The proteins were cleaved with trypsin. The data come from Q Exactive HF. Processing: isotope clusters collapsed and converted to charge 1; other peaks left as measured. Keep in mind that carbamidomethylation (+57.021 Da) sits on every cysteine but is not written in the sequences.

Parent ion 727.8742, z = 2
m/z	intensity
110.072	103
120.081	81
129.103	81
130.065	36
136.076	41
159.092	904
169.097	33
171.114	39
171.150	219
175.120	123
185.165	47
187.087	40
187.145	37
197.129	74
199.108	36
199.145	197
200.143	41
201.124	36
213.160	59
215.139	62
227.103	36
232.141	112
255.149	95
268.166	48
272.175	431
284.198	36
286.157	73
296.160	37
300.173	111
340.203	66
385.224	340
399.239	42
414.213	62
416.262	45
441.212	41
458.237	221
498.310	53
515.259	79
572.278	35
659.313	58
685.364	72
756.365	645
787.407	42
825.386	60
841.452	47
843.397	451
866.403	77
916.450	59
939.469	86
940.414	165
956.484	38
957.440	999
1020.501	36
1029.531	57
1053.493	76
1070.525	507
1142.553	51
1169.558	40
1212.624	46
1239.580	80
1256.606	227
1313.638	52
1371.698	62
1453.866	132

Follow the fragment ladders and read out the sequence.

A precursor at m/z 727.8742 with charge 2+ means a neutral mass of 1453.734 Da.

Series: y; read from: C-terminus; start: water plus a proton (19.018):
y1 175.120: +156.102 = R
y2 232.141: +57.021 = G
y4 458.237: +226.096 = a mass that would fit E + P
y5 572.278: +114.041 = N
y6 659.313: +87.035 = S
y7 756.365: +97.052 = P
y8 843.397: +87.032 = S
y9 957.440: +114.043 = N
y10 1070.525: +113.085 = L/I
y11 1256.606: +186.081 = W
Difference between MH+ and the last y ion: 198.14 = a mass that would fit V + V

b ladder from the N-terminus, baseline proton = 1.007:
b2 199.145: +198.138 = a mass that would fit V + V
b3 385.224: +186.079 = W
b4 498.310: +113.086 = L/I

Putting the steps together: <198.138>WLNSPSN<226.096>GR. This is not a full sequence. Mass does not tell L from I, so L stands for either.

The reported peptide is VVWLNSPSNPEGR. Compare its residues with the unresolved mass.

198.138: VV, 198.137 by calculation
226.096: PE, 226.095 by calculation
Calculated mass 1453.731 Da; observed 1453.734 Da.

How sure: firm, 99%
Fragment matches:
mz,ion
957.440,y9
159.092,imm(W)
756.365,y7
1070.525,y10
843.397,y8
272.175,WL-CO internal
385.224,b3
1256.606,y11
458.237,y4
171.150,a2
199.145,b2
940.414,y9-NH3
175.120,y1
232.141,y2
300.173,WL internal
1239.580,y11-NH3
1053.493,y10-NH3
286.157,VW internal
414.213,WLN internal
825.386,y8-H2O
659.313,y6
498.310,b4
399.239,VWL internal
441.212,y4-NH3
199.108,PE-CO internal
227.103,PE internal
572.278,y5